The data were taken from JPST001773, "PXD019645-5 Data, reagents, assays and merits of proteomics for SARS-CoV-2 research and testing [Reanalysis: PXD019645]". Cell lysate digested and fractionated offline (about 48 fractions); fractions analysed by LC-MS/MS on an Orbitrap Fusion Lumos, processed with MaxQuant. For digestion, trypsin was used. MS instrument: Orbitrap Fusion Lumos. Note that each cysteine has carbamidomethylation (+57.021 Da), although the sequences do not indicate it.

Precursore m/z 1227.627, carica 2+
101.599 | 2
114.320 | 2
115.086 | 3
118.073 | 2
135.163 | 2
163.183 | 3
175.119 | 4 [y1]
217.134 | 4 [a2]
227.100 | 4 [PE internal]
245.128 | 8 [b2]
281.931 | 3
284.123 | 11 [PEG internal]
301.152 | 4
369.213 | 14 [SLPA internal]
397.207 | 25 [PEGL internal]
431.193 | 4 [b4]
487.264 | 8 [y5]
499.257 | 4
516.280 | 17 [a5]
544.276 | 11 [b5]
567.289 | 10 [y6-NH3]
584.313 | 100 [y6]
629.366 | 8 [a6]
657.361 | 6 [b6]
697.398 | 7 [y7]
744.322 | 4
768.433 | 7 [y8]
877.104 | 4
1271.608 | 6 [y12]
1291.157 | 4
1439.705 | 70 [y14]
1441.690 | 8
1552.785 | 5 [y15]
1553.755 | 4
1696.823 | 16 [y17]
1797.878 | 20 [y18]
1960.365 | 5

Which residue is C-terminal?
R = arginine.

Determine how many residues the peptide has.
24 amino acid residues.

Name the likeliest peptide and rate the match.
1. FPEGLITGSLPASCQQALPPGSAR - 0.99

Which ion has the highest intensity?
m/z 584.313 = y6; the last 6 residues (PPGSAR), charge 1+.

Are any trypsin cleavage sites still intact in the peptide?
There are none.

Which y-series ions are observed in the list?
y1, y5, y6, y7, y8, y12, y14, y15, y17 and y18.